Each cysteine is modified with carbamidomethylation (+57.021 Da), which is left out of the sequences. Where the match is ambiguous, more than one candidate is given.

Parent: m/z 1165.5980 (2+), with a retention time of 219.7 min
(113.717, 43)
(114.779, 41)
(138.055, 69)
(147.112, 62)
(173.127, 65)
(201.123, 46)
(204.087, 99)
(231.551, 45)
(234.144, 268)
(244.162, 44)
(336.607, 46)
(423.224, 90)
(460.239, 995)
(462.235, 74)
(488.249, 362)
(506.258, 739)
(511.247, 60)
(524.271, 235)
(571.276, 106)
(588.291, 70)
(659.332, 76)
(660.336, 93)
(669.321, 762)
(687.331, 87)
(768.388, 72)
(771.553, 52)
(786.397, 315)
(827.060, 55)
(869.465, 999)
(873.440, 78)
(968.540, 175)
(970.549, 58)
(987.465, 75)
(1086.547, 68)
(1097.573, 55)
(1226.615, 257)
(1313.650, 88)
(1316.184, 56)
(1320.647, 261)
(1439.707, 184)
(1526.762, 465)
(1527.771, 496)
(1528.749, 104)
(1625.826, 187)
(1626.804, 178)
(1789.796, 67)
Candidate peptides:
  QPLTTYVSGGVEEVPLAQPESK with an M+1 precursor (85%)
PTMs: none | Chemical formula: C103H165N25O36 | Calculated mass: 2328.1849 Da | Backbone bonds with an ion: 12 of 21 | Organism: Homo sapiens | Order taken from the database: Q1-Y6, G9-V11, P15-L16, P19-E20
Interpreted peaks: 147.112: y1 | 234.144: y2 | 460.239: y4 | 588.291: y5 | 659.332: y6 | 869.465: y8 | 968.540: y9 | 1097.573: y10 | 1226.615: y11 | 1439.707: y14 | 1526.762: y15 | 1625.826: y16 | 571.276: y5-NH3 | 423.224: b4-NH3 | 524.271: b5-NH3 | 687.331: b6-NH3 | 786.397: b7-NH3 | 873.440: b8-NH3 | 987.465: b10-NH3 | 1086.547: b11-NH3 | 660.336: y6 M+1 | 1527.771: y15 M+1

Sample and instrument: Biological source: Homo sapiens. Sample conditions: fraction: 05. Fragment ions were generated by HCD.